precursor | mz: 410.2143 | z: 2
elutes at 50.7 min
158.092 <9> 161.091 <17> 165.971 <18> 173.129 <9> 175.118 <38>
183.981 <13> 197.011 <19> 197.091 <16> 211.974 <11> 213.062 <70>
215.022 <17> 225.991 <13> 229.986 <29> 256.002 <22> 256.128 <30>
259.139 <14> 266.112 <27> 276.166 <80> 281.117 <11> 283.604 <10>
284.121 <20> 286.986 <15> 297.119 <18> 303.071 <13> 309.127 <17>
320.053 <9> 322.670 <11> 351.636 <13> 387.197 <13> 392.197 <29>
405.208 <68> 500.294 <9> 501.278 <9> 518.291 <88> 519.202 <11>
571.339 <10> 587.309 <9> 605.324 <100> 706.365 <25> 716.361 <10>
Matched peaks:
y1+	175.118
y2+	276.166
y3+	405.208
y4+	518.291
y5+	605.324
y6+	706.365
y1-NH3+	158.092
y2-NH3+	259.139
y3-H2O+	387.197
y5-H2O+	587.309
b2-H2O+	197.091
b3-H2O+	284.121
Best match: (+42.01)-ATSLETR (prob. 99%)
Modified residues: acetylation on the N-terminus
Mass error: +0.8 ppm
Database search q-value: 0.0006
Organism: Chlamydomonas reinhardtii
Precursor neutral mass: 818.414 Da
Order not shown by the fragments: none

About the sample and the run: The biological source of the sample is Chlamydomonas reinhardtii. Enzyme: trypsin. Analysis was carried out on Q Exactive HF.